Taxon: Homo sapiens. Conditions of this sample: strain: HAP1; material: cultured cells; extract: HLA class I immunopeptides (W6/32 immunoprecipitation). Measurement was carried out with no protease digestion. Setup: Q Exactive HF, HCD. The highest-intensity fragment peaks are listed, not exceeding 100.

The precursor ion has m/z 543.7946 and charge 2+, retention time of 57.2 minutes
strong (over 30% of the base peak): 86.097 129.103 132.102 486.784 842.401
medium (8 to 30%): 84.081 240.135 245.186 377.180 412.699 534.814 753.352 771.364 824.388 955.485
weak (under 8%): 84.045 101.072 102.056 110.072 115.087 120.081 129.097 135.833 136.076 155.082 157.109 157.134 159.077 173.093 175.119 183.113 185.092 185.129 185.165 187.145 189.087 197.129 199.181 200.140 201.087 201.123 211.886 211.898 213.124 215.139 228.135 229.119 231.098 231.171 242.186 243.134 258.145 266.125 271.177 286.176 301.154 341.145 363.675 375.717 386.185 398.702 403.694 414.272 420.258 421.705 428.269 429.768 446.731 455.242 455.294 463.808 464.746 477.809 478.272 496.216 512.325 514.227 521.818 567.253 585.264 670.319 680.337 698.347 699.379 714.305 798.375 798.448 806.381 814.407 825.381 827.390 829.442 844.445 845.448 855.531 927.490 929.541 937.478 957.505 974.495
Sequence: KEPSGGGGTALL
Estimated probability: 0.90
Theoretical neutral mass: 1085.5717 Da
Error: +2.7 ppm
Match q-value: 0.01
Species: Homo sapiens
Precursor neutral mass: 1085.575 Da
Assigned peaks: 132.102 [y1]; 245.186 [y2]; 829.442 [y10]; 258.145 [b2]; 670.319 [b8]; 771.364 [b9]; 386.185 [b9^2+]; 842.401 [b10]; 421.705 [b10^2+]; 955.485 [b11]; 240.135 [b2-H2O]; 753.352 [b9-H2O]; 377.180 [b9-H2O^2+]; 824.388 [b10-H2O]; 825.381 [b10-NH3]; 412.699 [b10-H2O^2+]; 937.478 [b11-H2O]; 814.407 [a10]; 927.490 [a11]; 155.082 [int(TA-H2O)]; 157.134 [int(AL-CO)]; 159.077 [int(GT)]; 173.093 [int(TA)]; 185.092 [int(PS)]; 185.129 [int(AL)]; 286.176 [int(TAL)]; 84.045 [imm E-H2O]; 84.081 [imm K-NH3]; 86.097 [imm L/I]; 102.056 [imm E]